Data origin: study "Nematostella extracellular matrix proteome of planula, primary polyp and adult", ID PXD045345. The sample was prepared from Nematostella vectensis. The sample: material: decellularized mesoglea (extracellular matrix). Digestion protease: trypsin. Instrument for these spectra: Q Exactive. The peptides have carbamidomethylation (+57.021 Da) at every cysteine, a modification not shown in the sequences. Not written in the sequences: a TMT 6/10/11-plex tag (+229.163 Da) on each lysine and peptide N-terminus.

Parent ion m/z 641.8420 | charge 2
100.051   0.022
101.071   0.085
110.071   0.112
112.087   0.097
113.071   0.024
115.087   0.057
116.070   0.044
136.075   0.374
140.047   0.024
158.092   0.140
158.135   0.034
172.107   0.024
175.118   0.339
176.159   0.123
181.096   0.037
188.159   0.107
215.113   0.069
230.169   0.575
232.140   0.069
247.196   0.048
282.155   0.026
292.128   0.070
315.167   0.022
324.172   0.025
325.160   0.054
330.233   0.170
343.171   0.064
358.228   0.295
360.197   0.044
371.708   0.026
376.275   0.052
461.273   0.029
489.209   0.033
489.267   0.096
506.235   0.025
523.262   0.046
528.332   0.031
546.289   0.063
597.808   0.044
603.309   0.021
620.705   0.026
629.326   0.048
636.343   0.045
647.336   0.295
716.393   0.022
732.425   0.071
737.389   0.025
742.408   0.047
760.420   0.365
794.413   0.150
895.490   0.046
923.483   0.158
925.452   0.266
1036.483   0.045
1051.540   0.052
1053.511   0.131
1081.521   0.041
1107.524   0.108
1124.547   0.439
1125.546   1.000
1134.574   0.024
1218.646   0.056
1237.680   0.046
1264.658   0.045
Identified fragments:
175.12 y1
232.14 y2
360.20 y3
523.26 y4
636.34 y5
737.39 y6
794.41 y7
925.45 y8
358.23 b1
489.27 b2
546.29 b3
647.34 b4
760.42 b5
923.48 b6
1051.54 b7
158.09 y1-NH3
215.11 y2-NH3
343.17 y3-NH3
506.24 y4-NH3
629.33 b4-H2O
742.41 b5-H2O
330.23 a1
461.27 a2
732.43 a5
895.49 a6
292.13 YQ internal
101.07 immonium Q
112.09 immonium R-NH3
136.08 immonium Y
230.17 tag ion
Proposed sequence: QMGTLYQGR (very high)
PTMs: only the fixed ones
Monoisotopic mass: 1281.6702 Da
Share of listed intensity explained: 59%
Bond coverage: 8 of 8
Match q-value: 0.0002
Protein match: Acyl-coenzyme A oxidase (NEMVEDRAFT_v1g237514, A7STV6)
Residues: 603-611
Order taken from the database: none